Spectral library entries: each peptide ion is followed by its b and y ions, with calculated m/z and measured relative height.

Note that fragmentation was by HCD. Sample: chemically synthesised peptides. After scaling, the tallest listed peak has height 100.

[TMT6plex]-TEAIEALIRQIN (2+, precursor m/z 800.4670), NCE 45
133.061	5	y1
331.218	33	b1
460.260	71	b2
530.305	16	y4
531.298	91	b3
613.869	10	b9^2
643.389	8	y5
644.382	64	b4
677.898	3	b10^2
756.473	5	y6
773.424	100	b5
827.510	23	y7
844.461	95	b6
956.552	8	y8
957.545	33	b7
1069.636	9	y9
1070.630	7	b8
1140.674	8	y10
1269.716	3	y11

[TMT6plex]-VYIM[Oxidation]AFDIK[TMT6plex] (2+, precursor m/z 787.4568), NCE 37
329.239	86	b1
376.276	50	y1
489.360	100	y2
492.302	76	b2
604.387	21	y3
605.386	43	b3
751.455	17	y4
822.492	19	y5
969.528	3	y6
970.527	2	b6
1082.612	2	y7
1085.554	6	b7
1198.638	1	b8
1245.675	2	y8

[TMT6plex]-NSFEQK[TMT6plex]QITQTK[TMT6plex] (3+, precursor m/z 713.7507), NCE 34
344.213	31	b1
376.276	42	y1
431.245	21	b2
477.323	34	y2
578.314	12	b3
596.840	40	b6^2
605.382	31	y3
652.919	18	y7^2
660.869	100	b7^2
706.430	83	y4
707.356	25	b4
716.948	39	y8^2
717.411	67	b8^2
767.935	24	b9^2
781.469	9	y9^2
819.514	27	y5
831.964	19	b10^2
835.415	11	b5
855.004	16	y10^2
882.488	12	b11^2
898.520	24	y11^2
947.572	18	y6

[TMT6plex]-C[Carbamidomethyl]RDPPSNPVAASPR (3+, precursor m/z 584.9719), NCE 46
175.119	100	y1
272.172	39	y2
273.655	58	b2^2
331.168	83	b3^2
359.204	18	y3
379.694	11	b4^2
390.201	29	b1
430.241	24	y4
471.737	11	b6^2
501.278	100	y5
528.758	58	b7^2
546.302	11	b2
577.285	23	b8^2
600.346	33	y6
661.329	64	b3
662.337	27	b10^2
697.399	67	y7
811.442	11	y8
898.474	13	y9
1056.509	24	b7
1092.580	45	y11

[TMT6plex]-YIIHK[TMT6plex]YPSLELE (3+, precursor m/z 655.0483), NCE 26
148.060	20	y1
261.145	47	y2
378.734	8	b4^2
506.318	8	b2
557.363	47	b5^2
619.402	12	b3
638.895	100	b6^2
672.872	6	y9^2
687.356	29	y6
730.937	8	b8^2
756.461	6	b4
787.479	22	b9^2
850.419	10	y7
852.000	69	b10^2
908.542	8	b11^2
1207.677	4	y8

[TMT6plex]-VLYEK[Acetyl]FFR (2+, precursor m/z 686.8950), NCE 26
175.119	41	y1
322.187	7	y2
329.239	100	b1
442.323	37	b2
452.771	21	b5^2
469.256	4	y3
526.305	5	b6^2
605.386	11	b3
639.361	34	y4
734.429	34	b4
768.404	8	y5
904.534	22	b5
931.467	18	y6
1044.551	36	y7
1051.603	19	b6
1198.671	7	b7

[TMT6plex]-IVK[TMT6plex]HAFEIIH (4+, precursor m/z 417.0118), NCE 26
156.077	67	y1
269.161	13	y2
312.885	54	b4^3
329.682	6	y5^2
336.564	34	b5^3
343.254	3	b1
365.200	4	y6^2
382.245	8	y3
385.587	13	b6^3
400.294	100	b3^2
428.601	67	b7^3
433.730	4	y7^2
442.323	2	b2
466.295	24	b8^3
468.823	92	b4^2
503.990	5	b9^3
504.342	19	b5^2
511.287	22	y4
577.876	2	b6^2
642.397	28	b7^2
658.356	16	y5
698.939	15	b8^2
729.393	6	y6

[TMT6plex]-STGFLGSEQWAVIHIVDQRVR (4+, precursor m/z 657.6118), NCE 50
175.119	38	y1
274.187	9	y2
279.677	12	y4^2
317.202	23	b1
386.725	2	y6^2
418.250	24	b2
430.288	6	y3
443.267	4	y7^2
475.271	97	b3
511.796	7	y8^2
558.347	26	y4
568.338	5	y9^2
617.873	2	y10^2
622.340	100	b4
653.391	3	y11^2
673.374	4	y5
735.424	20	b5
746.431	2	y12^2
772.442	8	y6
792.445	17	b6
879.477	9	b7
885.526	4	y7
1008.520	4	b8
1022.585	4	y8
1136.578	3	b9

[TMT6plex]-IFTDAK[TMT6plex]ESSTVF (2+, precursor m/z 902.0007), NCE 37
166.086	6	y1
343.254	82	b1
490.323	32	b2
567.850	15	b6^2
591.370	16	b3
632.371	28	b7^2
675.887	36	b8^2
706.397	100	b4
719.403	60	b9^2
769.927	71	b10^2
777.434	23	b5
819.461	38	b11^2
1026.567	17	y7
1097.604	60	y8
1212.631	12	y9
1313.679	20	y10
1460.747	42	y11

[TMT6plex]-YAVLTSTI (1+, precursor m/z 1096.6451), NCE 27
393.234	23	b1
421.229	1	y4
464.271	42	b2
534.313	1	y5
563.339	100	b3
676.423	100	b4
777.471	73	b5
864.503	40	b6
965.551	37	b7

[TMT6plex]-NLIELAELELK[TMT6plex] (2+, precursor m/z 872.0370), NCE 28
344.213	49	b1
376.276	100	y1
457.297	75	b2
489.360	70	y2
570.381	80	b3
618.402	39	y3
699.424	62	b4
700.434	46	y10^2
731.486	46	y4
812.508	46	b5
860.529	34	y5
883.545	31	b6
931.566	35	y6
1012.588	20	b7
1044.650	21	y7
1125.672	7	b8
1173.693	17	y8
1254.714	12	b9
1286.777	7	y9
1367.798	5	b10